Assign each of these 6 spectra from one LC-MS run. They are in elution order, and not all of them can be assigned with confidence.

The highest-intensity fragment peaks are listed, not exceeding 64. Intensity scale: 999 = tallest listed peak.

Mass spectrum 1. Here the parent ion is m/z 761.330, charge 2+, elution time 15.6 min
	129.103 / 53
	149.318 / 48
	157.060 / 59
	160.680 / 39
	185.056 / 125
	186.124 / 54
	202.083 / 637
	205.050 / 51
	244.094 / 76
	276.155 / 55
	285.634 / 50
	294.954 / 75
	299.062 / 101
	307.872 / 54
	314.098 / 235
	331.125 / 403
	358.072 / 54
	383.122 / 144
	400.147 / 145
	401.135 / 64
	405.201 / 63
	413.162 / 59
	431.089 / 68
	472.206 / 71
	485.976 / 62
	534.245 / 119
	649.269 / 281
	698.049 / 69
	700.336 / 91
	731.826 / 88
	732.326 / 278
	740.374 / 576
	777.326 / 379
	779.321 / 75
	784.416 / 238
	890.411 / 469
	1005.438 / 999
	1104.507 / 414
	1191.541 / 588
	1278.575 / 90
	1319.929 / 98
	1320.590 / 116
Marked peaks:
276.155	y2+ +EK
405.201	y3+ +E
534.245	y4+ +Q[+0.9840]
649.269	y5+ +D
777.326	y6+ +Q
890.411	y7+ +I
1005.438	y8+ +D
1104.507	y9+ +V
1191.541	y10+ +S
1320.590	y11+ +E
202.083	b2+ +SN
331.125	b3+ +E
129.103	y1-H2O+
185.056	b2-NH3+
314.098	b3-NH3+
400.147	b4-H2O+
401.135	b4-NH3+
244.094	int. NE
472.206	int. DIQD
Assignment: SNESVDIQDQ[+0.9840]EEK [near certain, 99%]
Matched intensity: 68%

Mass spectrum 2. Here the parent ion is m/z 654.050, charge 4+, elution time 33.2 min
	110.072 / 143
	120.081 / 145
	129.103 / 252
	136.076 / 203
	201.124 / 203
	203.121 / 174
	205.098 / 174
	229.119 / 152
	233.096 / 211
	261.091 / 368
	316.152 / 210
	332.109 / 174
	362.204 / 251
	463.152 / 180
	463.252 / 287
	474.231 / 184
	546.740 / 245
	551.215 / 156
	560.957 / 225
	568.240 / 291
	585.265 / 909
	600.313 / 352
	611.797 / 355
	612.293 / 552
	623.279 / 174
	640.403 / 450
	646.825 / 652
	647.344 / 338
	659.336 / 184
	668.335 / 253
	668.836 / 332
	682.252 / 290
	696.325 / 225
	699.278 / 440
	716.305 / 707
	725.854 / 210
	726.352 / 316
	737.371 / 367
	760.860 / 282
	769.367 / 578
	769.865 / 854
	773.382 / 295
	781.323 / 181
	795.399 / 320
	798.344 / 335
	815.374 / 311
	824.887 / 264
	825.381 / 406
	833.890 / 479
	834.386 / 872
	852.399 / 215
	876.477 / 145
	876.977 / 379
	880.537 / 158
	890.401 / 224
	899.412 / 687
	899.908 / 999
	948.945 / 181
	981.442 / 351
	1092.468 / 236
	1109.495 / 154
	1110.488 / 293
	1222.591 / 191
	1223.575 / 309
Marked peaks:
362.204	y3+ +SQK
463.252	y4+ +T
600.313	y5+ +H
737.371	y6+ +H
852.399	y7+ +D
981.442	y8+ +E
1109.495	y9+ +Q
1222.591	y10+ +L
611.797	y10++
668.335	y11++ +I
725.854	y12++ +D
769.367	y13++ +S
833.890	y14++ +E
899.412	y15++ +M
948.945	y16++ +V
229.119	b2+ +LD
585.265	b5+ +NNQ
716.305	b6+ +M
815.374	b7+ +V
129.103	y1-H2O+
834.386	y7-H2O+
1092.468	y9-NH3+
546.740	y9-NH3++
659.336	y11-H2O++
760.860	y13-NH3++
824.887	y14-H2O++
825.381	y14-NH3++
890.401	y15-H2O++
568.240	b5-NH3+
699.278	b6-NH3+
798.344	b7-NH3+
201.124	a2+
233.096	int. ME-CO
261.091	int. ME
316.152	int. SDI
332.109	int. ESD
463.152	int. MESD
110.072	imm(H)
612.293	y10++ isotope
668.836	y11++ isotope
726.352	y12++ isotope
769.865	y13++ isotope
899.908	y15++ isotope
Assignment: LDNNQMVMESDILQEDHHTSQK with an M+1 precursor [very likely, 90%]
Matched intensity: 74%

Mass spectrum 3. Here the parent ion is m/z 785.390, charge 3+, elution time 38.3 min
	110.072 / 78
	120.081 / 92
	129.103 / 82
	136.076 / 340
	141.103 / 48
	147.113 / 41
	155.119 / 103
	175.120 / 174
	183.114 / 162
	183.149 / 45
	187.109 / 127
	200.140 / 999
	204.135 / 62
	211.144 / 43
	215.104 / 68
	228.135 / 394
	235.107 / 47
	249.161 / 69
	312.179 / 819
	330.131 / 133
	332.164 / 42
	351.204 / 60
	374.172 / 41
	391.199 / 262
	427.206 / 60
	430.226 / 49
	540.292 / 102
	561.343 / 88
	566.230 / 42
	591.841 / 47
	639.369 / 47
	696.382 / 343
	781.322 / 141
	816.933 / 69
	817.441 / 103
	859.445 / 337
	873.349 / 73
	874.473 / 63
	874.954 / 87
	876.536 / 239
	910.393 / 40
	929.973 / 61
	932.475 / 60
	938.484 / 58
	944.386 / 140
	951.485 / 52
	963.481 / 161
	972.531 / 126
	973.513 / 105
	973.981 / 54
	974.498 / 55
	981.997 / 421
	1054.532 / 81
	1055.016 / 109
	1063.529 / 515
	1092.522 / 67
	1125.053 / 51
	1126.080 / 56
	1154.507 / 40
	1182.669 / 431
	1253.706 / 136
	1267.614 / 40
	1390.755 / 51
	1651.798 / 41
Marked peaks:
175.120	y1+ +R
312.179	y2+ +H
427.206	y3+ +D
540.292	y4+ +L
696.382	y6+ +GV
859.445	y7+ +Y
430.226	y7++
972.531	y8+ +L
1182.669	y10+ +PL
591.841	y10++
1253.706	y11+ +A
1390.755	y12+ +H
816.933	y14++ +NQ
938.484	y16++ +QD
981.997	y17++ +S
1063.529	y18++ +Y
228.135	b2+ +NL
391.199	b3+ +Y
929.973	y16-NH3++
1054.532	y18-H2O++
1055.016	y18-NH3++
374.172	b3-NH3+
200.140	a2+
183.149	int. PL-CO
211.144	int. PL
110.072	imm(H)
136.076	imm(Y)
817.441	y14++ isotope
Assignment: NLYSQDNQHAPLLYGVLDHR with an M+1 precursor [very likely, 90%]
Matched intensity: 69%

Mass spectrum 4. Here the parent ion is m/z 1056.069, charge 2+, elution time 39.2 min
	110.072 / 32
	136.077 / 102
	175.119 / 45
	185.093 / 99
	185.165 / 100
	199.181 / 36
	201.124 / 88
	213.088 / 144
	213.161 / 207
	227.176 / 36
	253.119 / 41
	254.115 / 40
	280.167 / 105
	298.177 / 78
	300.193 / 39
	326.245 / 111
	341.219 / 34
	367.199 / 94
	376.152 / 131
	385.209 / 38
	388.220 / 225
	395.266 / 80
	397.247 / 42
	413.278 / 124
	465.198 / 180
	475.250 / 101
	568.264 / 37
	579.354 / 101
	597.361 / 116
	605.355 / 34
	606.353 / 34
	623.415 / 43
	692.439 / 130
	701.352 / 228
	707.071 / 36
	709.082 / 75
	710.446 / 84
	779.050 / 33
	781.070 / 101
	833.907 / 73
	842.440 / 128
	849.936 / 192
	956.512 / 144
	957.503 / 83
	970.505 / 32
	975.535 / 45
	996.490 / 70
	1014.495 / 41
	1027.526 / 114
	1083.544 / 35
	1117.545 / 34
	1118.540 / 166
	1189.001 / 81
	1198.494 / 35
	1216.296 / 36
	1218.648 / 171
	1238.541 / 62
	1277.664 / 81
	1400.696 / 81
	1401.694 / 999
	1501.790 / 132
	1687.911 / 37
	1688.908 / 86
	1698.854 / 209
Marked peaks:
388.220	y4+
475.250	y5+ +S
1118.540	y11+
1401.694	y14+ +PSV
701.352	y14++
1698.854	y17+ +PSI
849.936	y17++
213.161	b2+ +VL
326.245	b3+ +L
413.278	b4+ +S
597.361	b6+ +PS
710.446	b7+ +I
395.266	b4-H2O+
579.354	b6-H2O+
692.439	b7-H2O+
1277.664	b13-NH3+
185.165	a2+
185.093	int. SP
199.181	int. LL-CO
201.124	int. LS
227.176	int. LL
280.167	int. LSP-H2O
298.177	int. LSP
385.209	int. LSPS
397.247	int. IPSV
Assignment: VLLSPSIPSVGQ[+0.9840]DQTLSPGSK [toss-up, 50%] / VLLSPSIPSVGQDQ[+0.9840]TLSPGSK [long shot, 35%]
The peaks do not settle the modification site.

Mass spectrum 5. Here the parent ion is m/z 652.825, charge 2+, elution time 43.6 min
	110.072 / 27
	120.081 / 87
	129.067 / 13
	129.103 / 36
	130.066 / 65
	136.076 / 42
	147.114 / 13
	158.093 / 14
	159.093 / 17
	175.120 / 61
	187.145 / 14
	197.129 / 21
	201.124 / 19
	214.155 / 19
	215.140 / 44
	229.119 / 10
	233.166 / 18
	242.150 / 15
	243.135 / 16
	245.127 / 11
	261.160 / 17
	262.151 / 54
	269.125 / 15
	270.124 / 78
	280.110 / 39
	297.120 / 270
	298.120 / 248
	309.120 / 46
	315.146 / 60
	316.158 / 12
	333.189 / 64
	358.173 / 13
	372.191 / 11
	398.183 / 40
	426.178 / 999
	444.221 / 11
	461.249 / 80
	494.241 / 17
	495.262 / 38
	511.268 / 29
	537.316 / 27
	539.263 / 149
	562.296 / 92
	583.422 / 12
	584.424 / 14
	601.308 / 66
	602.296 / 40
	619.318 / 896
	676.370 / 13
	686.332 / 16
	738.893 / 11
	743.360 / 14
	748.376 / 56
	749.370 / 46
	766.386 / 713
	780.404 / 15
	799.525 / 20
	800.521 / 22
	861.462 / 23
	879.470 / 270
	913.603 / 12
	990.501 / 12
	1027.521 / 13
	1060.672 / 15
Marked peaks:
175.120	y1+ +R
262.151	y2+ +S
333.189	y3+ +A
461.249	y4+ +Q
562.296	y5+ +T
619.318	y6+ +G
766.386	y7+ +F
879.470	y8+ +L
298.120	b2+ +[-17.0265]-QW
426.178	b3+ +Q
539.263	b4+ +L
686.332	b5+ +F
743.360	b6+ +G
158.093	y1-NH3+
245.127	y2-NH3+
444.221	y4-NH3+
601.308	y6-H2O+
602.296	y6-NH3+
748.376	y7-H2O+
861.462	y8-H2O+
990.501	y9-NH3+
495.262	y9-H2O++
280.110	b2-H2O+
270.124	a2+
398.183	a3+
511.268	a4+
214.155	int. QL-CO
233.166	int. LF-CO
242.150	int. QL
261.160	int. LF
315.146	int. WQ
358.173	int. GTQA
120.081	imm(F)
159.093	imm(W)
Assignment: [-17.0265]-QWQLFGTQASR [near certain, 99%]
Matched intensity: 83%

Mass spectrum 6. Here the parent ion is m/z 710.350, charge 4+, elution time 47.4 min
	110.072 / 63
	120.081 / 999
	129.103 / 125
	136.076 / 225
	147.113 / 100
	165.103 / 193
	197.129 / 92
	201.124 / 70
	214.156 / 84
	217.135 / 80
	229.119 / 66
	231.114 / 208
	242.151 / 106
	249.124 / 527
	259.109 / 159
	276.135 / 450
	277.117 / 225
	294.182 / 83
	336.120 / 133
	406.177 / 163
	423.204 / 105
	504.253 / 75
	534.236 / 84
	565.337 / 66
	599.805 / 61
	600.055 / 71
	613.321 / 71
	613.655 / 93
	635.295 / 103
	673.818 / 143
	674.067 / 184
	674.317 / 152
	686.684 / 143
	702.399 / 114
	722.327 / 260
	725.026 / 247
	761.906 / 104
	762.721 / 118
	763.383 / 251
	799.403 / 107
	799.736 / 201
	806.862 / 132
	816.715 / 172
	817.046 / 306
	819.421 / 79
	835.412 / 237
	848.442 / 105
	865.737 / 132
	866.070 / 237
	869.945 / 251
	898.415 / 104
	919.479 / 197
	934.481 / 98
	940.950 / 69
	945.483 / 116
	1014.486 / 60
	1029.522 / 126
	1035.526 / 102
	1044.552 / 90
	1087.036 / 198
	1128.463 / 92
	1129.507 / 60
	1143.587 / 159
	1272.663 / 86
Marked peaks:
147.113	y1+ +K
294.182	y2+ +F
565.337	y5+ +SAL
702.399	y6+ +H
945.483	y8+ +QD
1044.552	y9+ +V
1272.663	y11+ +EV
761.906	y13++ +HI
819.421	y14++ +D
869.945	y15++ +T
919.479	y16++ +V
613.321	y16+++
1029.522	y18++ +GY
686.684	y18+++
1087.036	y19++ +D
725.026	y19+++
1143.587	y20++ +I
762.721	y20+++
277.117	b2+ +EF
129.103	y1-H2O+
259.109	b2-H2O+
406.177	b3-H2O+
534.236	b4-H2O+
249.124	a2+
201.124	int. VT
229.119	int. ID
276.135	int. FQ
336.120	int. DGY
423.204	int. FFQ
110.072	imm(H)
120.081	imm(F)
136.076	imm(Y)
613.655	y16+++ isotope
Assignment: EFFQIDGYVTDHIEVVQDHSALFK with an M+1 precursor [very likely, 90%]
Matched intensity: 58%
Looks chimeric with: LQNLDALTNLTVLSMQSNR (3+, m/z 711.05): b2+ 242.151, y4+ 504.253, y5+ 635.295, y6+ 722.327, y7+ 835.412, y8+ 934.481, y9+ 1035.526

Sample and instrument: This one is from Homo sapiens. Peptides were produced with trypsin as the protease. Fragmentation method: HCD.